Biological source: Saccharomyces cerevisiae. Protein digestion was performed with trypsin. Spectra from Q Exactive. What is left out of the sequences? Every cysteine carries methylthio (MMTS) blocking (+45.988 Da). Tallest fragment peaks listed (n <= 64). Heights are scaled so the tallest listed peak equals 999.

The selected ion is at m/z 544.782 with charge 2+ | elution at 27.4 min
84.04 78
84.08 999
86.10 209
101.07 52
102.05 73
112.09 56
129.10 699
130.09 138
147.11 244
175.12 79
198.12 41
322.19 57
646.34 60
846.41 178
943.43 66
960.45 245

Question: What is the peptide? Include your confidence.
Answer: KNAEEQLEK, probability 99%

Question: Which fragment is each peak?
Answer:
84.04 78 imm E-H2O
84.08 999 imm K-NH3
86.10 209 imm L/I
101.07 52 imm Q
102.05 73 imm E
112.09 56 ?
129.10 699 y1-H2O+
130.09 138 y1-NH3+
147.11 244 y1+
175.12 79 ?
198.12 41 ?
322.19 57 ?
646.34 60 y5+
846.41 178 y7+
943.43 66 y8-NH3+
960.45 245 y8+

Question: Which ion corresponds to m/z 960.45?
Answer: That peak, m/z 960.45, is y8+: the last 8 residues (NAEEQLEK), charge 1+.

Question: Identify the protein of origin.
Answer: Intracellular protein transport protein USO1 (USO1, P25386), residues 1345 to 1353.

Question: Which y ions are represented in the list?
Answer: y1, y5, y7 and y8.